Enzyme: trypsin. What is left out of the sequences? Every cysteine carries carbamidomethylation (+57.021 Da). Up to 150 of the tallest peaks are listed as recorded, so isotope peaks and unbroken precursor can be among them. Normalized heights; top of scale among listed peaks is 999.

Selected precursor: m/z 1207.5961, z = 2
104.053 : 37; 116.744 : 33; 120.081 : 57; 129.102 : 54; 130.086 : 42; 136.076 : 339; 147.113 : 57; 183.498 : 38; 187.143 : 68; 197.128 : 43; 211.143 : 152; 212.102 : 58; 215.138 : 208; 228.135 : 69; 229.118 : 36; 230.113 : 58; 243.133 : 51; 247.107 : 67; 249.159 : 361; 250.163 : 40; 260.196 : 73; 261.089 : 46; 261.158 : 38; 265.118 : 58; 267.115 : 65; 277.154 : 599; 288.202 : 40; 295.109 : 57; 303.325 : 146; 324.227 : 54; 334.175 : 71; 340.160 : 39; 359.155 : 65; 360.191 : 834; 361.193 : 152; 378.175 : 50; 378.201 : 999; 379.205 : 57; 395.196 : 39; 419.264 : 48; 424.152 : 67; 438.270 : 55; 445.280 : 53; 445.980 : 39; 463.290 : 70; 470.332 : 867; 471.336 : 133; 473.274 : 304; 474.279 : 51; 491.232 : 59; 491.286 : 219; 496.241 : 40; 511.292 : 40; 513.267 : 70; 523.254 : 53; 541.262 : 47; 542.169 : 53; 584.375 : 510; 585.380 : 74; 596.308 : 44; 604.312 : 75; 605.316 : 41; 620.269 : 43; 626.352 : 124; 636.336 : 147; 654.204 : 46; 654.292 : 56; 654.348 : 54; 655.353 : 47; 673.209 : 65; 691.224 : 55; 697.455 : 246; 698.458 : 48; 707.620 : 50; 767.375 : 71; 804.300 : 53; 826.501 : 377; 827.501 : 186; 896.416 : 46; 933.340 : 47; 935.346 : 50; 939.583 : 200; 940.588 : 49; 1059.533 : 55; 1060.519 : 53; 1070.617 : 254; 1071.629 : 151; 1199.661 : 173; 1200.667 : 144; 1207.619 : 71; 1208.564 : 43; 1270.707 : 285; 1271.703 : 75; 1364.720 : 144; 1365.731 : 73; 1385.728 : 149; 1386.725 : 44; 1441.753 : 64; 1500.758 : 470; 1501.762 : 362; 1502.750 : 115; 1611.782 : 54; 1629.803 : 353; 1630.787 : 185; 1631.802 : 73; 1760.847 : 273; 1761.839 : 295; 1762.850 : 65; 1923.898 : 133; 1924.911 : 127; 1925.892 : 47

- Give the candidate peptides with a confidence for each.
  LYTLYMEN(+0.98)DAEMIEINPLIK
Assignment confidence: 99%

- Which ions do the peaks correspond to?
  104.053  Imm-M
129.102  y1-H2O
130.086  y1-NH3
136.076  Imm-Y
147.113  y1
187.143  int(TL-CO)
197.128  int(TL-H2O)
211.143  int(PL)
212.102  int(NP)
215.138  int(TL)
228.135  int(IN)
243.133  int(IE)
247.107  int(YT-H2O)
249.159  a2
250.163  a2+i
260.196  y2
261.089  int(ME)
265.118  int(YT)
267.115  int(YM-CO)
277.154  b2
295.109  int(YM)
324.227  int(PLI)
360.191  b3-H2O
361.193  b3-H2O+i
378.201  b3
379.205  b3+i
424.152  int(YME)
438.270  int(INPL)
463.290  a4
470.332  y4
471.336  y4+i
473.274  b4-H2O
474.279  b4-H2O+i
491.286  b4
541.262  int(YTLY)
584.375  y5
585.380  y5+i
626.352  a5
636.336  b5-H2O
654.348  b5
655.353  b5+i
697.455  y6
698.458  y6+i
767.375  b6-H2O
826.501  y7
827.501  y7+i
896.416  b7-H2O
939.583  y8
940.588  y8+i
1060.519  y18-H2O²⁺
1070.617  y9
1071.629  y9+i
1199.661  y10
1200.667  y10+i
1270.707  y11
1271.703  y11+i
1385.728  y12
1386.725  y12+i
1500.758  y13
1501.762  y13+i
1611.782  y14-H2O
1629.803  y14
1760.847  y15
1761.839  y15+i
1762.850  y15+2i
1923.898  y16
1924.911  y16+i

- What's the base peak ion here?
  The signal at m/z 378.201 is annotated b3: the first 3 residues (LYT), charge 1+.